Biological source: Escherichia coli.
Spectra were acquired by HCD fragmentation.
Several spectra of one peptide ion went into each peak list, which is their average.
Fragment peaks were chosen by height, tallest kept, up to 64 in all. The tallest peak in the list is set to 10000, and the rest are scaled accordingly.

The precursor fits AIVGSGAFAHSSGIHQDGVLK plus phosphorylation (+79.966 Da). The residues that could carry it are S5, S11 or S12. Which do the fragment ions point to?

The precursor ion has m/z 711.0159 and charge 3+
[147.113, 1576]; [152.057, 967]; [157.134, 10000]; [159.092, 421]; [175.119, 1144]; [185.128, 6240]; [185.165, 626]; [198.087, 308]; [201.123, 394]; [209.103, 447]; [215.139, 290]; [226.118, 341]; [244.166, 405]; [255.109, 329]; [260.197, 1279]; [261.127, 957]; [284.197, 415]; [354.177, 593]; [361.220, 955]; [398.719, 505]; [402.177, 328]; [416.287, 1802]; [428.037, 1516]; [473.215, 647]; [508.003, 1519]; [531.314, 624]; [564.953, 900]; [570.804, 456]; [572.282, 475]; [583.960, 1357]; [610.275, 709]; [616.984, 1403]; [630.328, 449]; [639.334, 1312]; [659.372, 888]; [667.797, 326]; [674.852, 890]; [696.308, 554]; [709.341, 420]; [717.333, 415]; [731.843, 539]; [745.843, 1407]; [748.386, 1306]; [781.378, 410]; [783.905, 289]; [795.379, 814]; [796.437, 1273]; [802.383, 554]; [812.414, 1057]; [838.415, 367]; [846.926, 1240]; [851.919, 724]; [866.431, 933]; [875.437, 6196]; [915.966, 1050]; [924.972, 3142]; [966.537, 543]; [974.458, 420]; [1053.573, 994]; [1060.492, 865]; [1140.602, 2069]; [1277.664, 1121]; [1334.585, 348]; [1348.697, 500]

Site = S5; peptide = AIVGS(ph)GAFAHSSGIHQDGVLK. Compatible with y_12²⁺ at 639.334, y_14²⁺ at 748.386 and y_11 at 1140.602: S5. Not compatible: S11. The fragment evidence, y_12²⁺ at 639.334, y_14²⁺ at 748.386 and y_11 at 1140.602, agrees with S5 but not with S12.

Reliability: high
Fragment matches:
147.113: y_1
157.134: a_2
185.128: b_2
209.103: internal AH
260.197: y_2
284.197: b_3
398.719: y_7²⁺
416.287: y_4
531.314: y_5
570.804: y_11²⁺
630.328: y_12-H2O²⁺
639.334: y_12²⁺
659.372: y_6
674.852: y_13²⁺
748.386: y_14²⁺
783.905: y_15²⁺
796.437: y_7
812.414: y_16²⁺
846.926: y_17-H3PO4²⁺
875.437: y_18-H3PO4²⁺
924.972: y_19-H3PO4²⁺
966.537: y_9
1053.573: y_10
1140.602: y_11
1277.664: y_12
1348.697: y_13